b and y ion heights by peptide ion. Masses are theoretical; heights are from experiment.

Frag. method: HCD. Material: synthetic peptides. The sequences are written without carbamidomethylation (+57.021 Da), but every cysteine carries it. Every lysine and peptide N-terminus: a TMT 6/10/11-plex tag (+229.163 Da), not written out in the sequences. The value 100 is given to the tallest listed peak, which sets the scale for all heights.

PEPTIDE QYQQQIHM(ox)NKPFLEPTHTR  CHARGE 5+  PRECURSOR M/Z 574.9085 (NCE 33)
120.081;4[F immonium] 175.119;8[y1] 207.116;10[y3^2+]
276.167;12[y2] 306.167;50[y5^2+] 358.229;15[b1]
413.226;38[y3] 500.764;4[y8^2+] 514.273;31[y4]
521.292;23[b2] 549.291;4[y9^2+] 578.309;13[b7^2+]
591.987;58[b10^3+] 611.326;100[y5] 618.328;10[y13^3+]
649.351;15[b3] 673.361;54[b12^3+] 711.056;42[b13^3+]
740.369;13[y6] 754.070;42[b14^3+] 777.409;10[b4]
853.453;6[y7] 887.477;4[b10^2+] 905.468;10[b5]
1018.552;6[b6] 1097.574;4[y9]

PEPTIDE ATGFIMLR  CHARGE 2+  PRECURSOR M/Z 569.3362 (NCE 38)
175.119;100[y1] 288.203;8[y2] 301.207;23[b1]
402.255;5[b2] 419.243;6[y3] 459.276;16[b3]
532.328;3[y4] 606.345;75[b4] 679.396;3[y5]
719.429;65[b5] 736.417;10[y6] 837.465;17[y7]
850.469;40[b6] 963.553;9[b7]

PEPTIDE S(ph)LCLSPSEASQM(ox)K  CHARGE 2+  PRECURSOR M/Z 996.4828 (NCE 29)
376.276;100[y1] 397.169;71[b1] 510.253;7[b2]
523.311;24[y2] 561.787;6[y8^2+] 670.283;30[b3]
738.402;22[y4] 783.367;51[b4] 809.439;30[y5]
870.399;23[b5] 938.481;86[y6] 1025.513;8[y7]
1122.566;90[y8] 1183.527;8[b8] 1209.598;42[y9]
1322.682;17[y10] 1482.713;12[y11] 1595.797;10[y12]

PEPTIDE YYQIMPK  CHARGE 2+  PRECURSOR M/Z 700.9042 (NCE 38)
376.276;28[y1] 393.234;38[b1] 473.328;100[y2]
556.297;21[b2] 604.369;28[y3] 684.355;53[b3]
717.453;11[y4] 797.440;30[b4] 845.512;4[y5]
928.480;19[b5] 1008.575;7[y6]

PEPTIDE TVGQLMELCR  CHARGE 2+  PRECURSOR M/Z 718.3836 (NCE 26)
175.119;63[y1] 331.218;68[b1] 335.150;7[y2]
430.286;75[b2] 448.234;68[y3] 487.308;10[b3]
577.276;9[y4] 615.366;32[b4] 708.317;26[y5]
728.450;59[b5] 821.401;36[y6] 859.491;48[b6]
949.459;10[y7] 988.534;100[b7] 1006.481;92[y8]
1101.618;50[b8] 1105.549;63[y9] 1261.648;42[b9]

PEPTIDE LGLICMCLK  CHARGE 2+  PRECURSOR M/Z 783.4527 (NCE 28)
343.254;100[b1] 376.276;86[y1] 400.276;38[b2]
489.360;27[y2] 513.360;79[b3] 626.444;83[b4]
649.390;28[y3] 780.431;26[y4] 786.474;26[b5]
917.515;16[b6] 940.462;63[y5] 1053.546;28[y6]
1077.546;16[b7] 1166.630;9[y7] 1190.630;18[b8]
1223.651;39[y8]

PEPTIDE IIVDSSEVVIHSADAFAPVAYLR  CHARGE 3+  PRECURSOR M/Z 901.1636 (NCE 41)
175.119;23[y1] 288.203;3[y2] 343.254;32[b1]
451.266;4[y3] 456.338;35[b2] 522.303;6[y4]
555.407;24[b3] 621.372;2[y5] 670.434;46[b4]
709.365;2[y13^2+] 711.414;2[b11^2+] 718.425;21[y6]
754.930;2[b12^2+] 757.466;21[b5] 789.462;14[y7]
790.448;5[b13^2+] 844.498;25[b6] 847.962;5[b14^2+]
883.480;3[b15^2+] 936.530;15[y8] 973.540;100[b7]
992.533;1[b17^2+] 1007.567;47[y9] 1072.609;51[b8]
1122.594;15[y10] 1123.576;7[y21^2+] 1171.677;24[b9]
1193.631;19[y11] 1280.663;36[y12] 1284.761;6[b10]
1417.722;18[y13] 1530.806;5[y14] 1629.875;1[y15]

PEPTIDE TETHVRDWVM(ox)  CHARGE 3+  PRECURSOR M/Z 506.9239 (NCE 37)
166.053;19[y1] 265.122;2[y2] 331.218;3[b1]
349.687;5[b4^2+] 399.221;1[b5^2+] 460.260;14[b2]
477.272;6[b6^2+] 534.785;100[b7^2+] 561.308;12[b3]
627.825;32[b8^2+] 677.359;5[b9^2+] 698.367;4[b4]
722.329;2[y5] 797.435;1[b5] 821.397;3[y6]

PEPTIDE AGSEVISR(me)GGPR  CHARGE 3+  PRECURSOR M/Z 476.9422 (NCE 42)
175.119;26[y1] 272.172;4[y2] 278.669;1[y5^2+]
301.207;7[b1] 322.185;3[y6^2+] 329.193;7[y3]
358.229;9[b2] 378.727;1[y7^2+] 386.215;40[y4]
428.262;16[y8^2+] 445.261;24[b3] 492.783;2[y9^2+]
522.306;2[b8^2+] 536.299;2[y10^2+] 564.810;16[y11^2+]
574.303;100[b4] 579.327;10[b10^2+] 643.363;3[y6]
673.372;38[b5] 786.456;6[b6] 873.488;3[b7]